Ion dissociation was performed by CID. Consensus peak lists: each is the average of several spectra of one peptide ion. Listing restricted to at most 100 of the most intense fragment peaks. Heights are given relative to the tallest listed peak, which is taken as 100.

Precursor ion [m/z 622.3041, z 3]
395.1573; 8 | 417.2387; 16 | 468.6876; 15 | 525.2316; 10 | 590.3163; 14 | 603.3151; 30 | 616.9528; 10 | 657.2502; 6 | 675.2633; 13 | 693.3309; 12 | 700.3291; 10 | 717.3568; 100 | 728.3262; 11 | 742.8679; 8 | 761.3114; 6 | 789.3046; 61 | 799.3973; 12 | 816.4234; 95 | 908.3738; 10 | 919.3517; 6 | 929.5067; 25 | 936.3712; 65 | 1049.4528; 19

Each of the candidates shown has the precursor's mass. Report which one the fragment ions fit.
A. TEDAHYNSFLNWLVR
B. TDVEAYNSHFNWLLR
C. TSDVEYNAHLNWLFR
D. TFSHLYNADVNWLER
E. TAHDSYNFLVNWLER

Candidate E. b and y ion matches: 0 for A, 0 for B, 0 for C, 6 for D and 12 for E.

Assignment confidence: 99%
Peak assignments:
m/z 417.24: y3+
m/z 603.32: y4+
m/z 717.36: y5+
m/z 816.42: y6+
m/z 929.51: y7+
m/z 675.26: b6+
m/z 789.30: b7+
m/z 395.16: b7++
m/z 936.37: b8+
m/z 468.69: b8++
m/z 1049.45: b9+
m/z 525.23: b9++
m/z 700.33: y5-NH3+
m/z 799.40: y6-NH3+
m/z 657.25: b6-H2O+
m/z 919.35: b8-NH3+
m/z 761.31: a7+
m/z 908.37: a8+